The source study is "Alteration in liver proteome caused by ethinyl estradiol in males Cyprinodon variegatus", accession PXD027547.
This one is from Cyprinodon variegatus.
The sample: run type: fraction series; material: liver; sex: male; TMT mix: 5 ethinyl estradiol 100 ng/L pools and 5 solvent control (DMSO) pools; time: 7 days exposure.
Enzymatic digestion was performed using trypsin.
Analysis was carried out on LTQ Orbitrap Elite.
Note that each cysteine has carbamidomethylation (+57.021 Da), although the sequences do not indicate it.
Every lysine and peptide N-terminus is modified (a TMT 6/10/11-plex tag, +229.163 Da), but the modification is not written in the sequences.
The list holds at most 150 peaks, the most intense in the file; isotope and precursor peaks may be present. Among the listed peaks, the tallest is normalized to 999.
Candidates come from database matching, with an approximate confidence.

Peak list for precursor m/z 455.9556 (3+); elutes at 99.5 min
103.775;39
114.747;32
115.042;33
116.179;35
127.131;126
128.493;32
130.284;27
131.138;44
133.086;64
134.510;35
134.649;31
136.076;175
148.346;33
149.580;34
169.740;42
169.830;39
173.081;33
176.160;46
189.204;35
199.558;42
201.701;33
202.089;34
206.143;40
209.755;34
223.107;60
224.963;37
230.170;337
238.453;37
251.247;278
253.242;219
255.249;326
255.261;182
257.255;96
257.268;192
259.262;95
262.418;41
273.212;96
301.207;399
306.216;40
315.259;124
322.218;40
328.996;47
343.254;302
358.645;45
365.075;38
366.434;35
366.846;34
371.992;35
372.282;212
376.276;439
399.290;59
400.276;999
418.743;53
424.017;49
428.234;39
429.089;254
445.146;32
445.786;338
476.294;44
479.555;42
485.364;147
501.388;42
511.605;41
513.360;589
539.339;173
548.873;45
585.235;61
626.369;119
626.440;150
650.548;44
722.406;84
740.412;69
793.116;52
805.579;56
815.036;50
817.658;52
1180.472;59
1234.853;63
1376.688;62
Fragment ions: 127.13 is tag reporter | 131.14 is tag reporter | 136.08 is immonium Y | 230.17 is whole tag | 273.21 is a1 | 301.21 is b1 | 372.28 is a2 | 376.28 is y1 | 400.28 is b2 | 418.74 is y5-NH3(2+) | 485.36 is a3 | 513.36 is b3 | 539.34 is y2 | 626.37 is y3 | 626.44 is b4 | 722.41 is y4-H2O | 740.41 is y4
Proposed peptide: AVIINSYK (confident)
Modified residues: only the fixed ones
Formula: C58[13C]8H110N12[15N]2O16
Mass error: +1.2 ppm
Bond coverage: 7 of 7
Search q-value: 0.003
From protein: Cytochrome P450 2J2-like (A0A3Q2CA23)
Protein positions: 85-92
Protein's organism: Cyprinodon variegatus
Neutral mass: 1364.845 Da
Order not fixed by the main ion series: none